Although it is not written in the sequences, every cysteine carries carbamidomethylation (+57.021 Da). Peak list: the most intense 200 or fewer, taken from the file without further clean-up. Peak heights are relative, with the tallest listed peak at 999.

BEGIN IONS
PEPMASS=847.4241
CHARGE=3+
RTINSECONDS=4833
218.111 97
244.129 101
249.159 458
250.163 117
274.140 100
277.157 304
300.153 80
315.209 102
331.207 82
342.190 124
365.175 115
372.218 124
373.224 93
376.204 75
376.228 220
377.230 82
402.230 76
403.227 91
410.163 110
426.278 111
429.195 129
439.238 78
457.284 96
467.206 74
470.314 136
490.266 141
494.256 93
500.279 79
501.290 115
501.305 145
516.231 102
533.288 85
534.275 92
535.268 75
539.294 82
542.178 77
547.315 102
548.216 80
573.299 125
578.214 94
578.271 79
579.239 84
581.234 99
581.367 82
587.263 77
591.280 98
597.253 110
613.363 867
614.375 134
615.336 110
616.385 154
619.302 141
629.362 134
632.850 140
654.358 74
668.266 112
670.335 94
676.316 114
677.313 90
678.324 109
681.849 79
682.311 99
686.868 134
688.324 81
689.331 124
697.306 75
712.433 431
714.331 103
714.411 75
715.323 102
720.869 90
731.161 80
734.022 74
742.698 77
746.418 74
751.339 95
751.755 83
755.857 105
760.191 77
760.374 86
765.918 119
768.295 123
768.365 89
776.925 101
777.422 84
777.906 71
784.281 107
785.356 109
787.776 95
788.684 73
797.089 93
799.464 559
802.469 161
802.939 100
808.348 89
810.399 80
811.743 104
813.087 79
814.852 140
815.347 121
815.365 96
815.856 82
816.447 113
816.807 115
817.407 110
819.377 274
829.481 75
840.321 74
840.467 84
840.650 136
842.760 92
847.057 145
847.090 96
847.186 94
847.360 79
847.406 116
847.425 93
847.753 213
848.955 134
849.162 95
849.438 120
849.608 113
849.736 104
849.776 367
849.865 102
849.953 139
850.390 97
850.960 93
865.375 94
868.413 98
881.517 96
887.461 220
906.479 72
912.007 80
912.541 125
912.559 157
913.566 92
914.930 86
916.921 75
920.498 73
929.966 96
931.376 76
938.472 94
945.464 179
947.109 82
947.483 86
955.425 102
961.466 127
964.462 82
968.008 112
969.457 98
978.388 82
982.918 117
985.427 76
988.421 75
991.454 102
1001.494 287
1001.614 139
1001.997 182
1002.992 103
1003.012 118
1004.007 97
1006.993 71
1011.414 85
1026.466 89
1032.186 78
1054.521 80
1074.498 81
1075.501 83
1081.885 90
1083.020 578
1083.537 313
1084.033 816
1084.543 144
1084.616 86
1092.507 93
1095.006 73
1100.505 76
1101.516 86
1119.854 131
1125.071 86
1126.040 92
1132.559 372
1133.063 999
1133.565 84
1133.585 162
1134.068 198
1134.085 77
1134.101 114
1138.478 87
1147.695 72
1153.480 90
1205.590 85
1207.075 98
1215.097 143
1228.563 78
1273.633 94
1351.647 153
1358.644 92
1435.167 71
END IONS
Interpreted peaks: [(244.129, "y2+ +PQ"), (372.218, "y3+ +K"), (500.279, "y4+ +Q"), (613.363, "y5+ +L"), (712.433, "y6+ +V"), (799.464, "y7+ +S"), (912.559, "y8+ +L"), (776.925, "y13++"), (1001.494, "y17++"), (1083.020, "y18++ +Y"), (1132.559, "y19++ +V"), (277.157, "b2+ +LY"), (376.228, "b3+ +V"), (539.294, "b4+ +Y"), (768.365, "b6+ +ND"), (988.421, "b8+ +GY"), (1101.516, "b9+ +L"), (849.438, "y14-H2O++"), (849.953, "y14-NH3++"), (1074.498, "y18-NH3++"), (1205.590, "y20-NH3++"), (751.339, "b6-NH3+"), (808.348, "b7-NH3+"), (249.159, "a2+"), (847.425, "parent+++"), (250.163, "a2+ isotope"), (377.230, "b3+ isotope"), (777.422, "y13++ isotope"), (847.753, "parent+++ isotope"), (913.566, "y8+ isotope"), (1001.997, "y17++ isotope")]
Potential peptides:
  LYVYNDGYLLNYDLSVLQKPQ, carrying a sodium ion in place of a proton (+21.982 Da) at an undetermined site: high, 90%
Protein's organism: Homo sapiens

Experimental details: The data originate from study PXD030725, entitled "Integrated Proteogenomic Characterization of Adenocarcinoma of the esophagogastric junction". The specimen is from Homo sapiens. Sample details: material: esophagogastric junction tissue. Protease for the digest: trypsin. The data come from autoflex.